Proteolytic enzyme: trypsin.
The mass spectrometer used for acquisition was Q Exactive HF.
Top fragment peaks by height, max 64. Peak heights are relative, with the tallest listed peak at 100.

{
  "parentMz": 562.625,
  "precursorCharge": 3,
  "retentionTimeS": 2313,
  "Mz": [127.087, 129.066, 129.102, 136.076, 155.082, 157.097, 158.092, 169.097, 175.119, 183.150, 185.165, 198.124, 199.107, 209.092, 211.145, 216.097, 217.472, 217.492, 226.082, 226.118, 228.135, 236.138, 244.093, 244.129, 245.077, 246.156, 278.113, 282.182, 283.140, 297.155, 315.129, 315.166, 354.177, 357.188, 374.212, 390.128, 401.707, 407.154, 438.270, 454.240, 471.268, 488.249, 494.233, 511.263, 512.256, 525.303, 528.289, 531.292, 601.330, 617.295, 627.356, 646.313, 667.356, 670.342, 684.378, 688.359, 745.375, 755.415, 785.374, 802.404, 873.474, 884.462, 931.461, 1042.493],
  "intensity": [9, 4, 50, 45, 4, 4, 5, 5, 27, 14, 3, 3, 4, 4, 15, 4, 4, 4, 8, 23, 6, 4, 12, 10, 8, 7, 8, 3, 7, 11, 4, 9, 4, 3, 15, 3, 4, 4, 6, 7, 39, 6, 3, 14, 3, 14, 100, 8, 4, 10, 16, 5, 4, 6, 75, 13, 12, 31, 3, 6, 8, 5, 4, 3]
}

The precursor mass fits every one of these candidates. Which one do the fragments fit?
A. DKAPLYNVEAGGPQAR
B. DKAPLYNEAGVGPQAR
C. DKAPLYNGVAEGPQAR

B (DKAPLYNEAGVGPQAR). Matches (b and y ions) = 13 for A, 17 for B and 13 for C.

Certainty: 99%
Peak labels: internal-GP-CO at 127.087, internal-GV-CO at 129.102, immonium Y at 136.076, internal-GP at 155.082, internal-GV at 157.097, y1-NH3 at 158.092, internal-AP at 169.097, y1 at 175.119, internal-PL-CO at 183.150, internal-PL at 211.145, internal-NE-CO at 216.097, internal-NE-H2O at 226.082, b2-H2O at 226.118, y4(2+) at 236.138, internal-NE at 244.093, b2 at 244.129, y2 at 246.156, internal-YN at 278.113, internal-APL at 282.182, internal-GPQ at 283.140, b3-H2O at 297.155, internal-NEA at 315.129, b3 at 315.166, internal-GPQA at 354.177, y3-NH3 at 357.188, y3 at 374.212, b7(2+) at 401.707, internal-YNE at 407.154, y4-NH3 at 454.240, y4 at 471.268, internal-PLYN at 488.249, y5-NH3 at 511.263, b5 at 525.303, y5 at 528.289, internal-PLYNE at 617.295, y6 at 627.356, y7-NH3 at 667.356, y7 at 684.378, b6 at 688.359, y8 at 755.415, b7-NH3 at 785.374, b7 at 802.404, y9 at 884.462, b8 at 931.461, b10-NH3 at 1042.493
Looks chimeric with: AGVDEVDKKVDQLDR/3 at m/z 562.96, with b2 at 129.066, b3 at 228.135, y4 at 531.292, y5 at 646.313, y7 at 873.474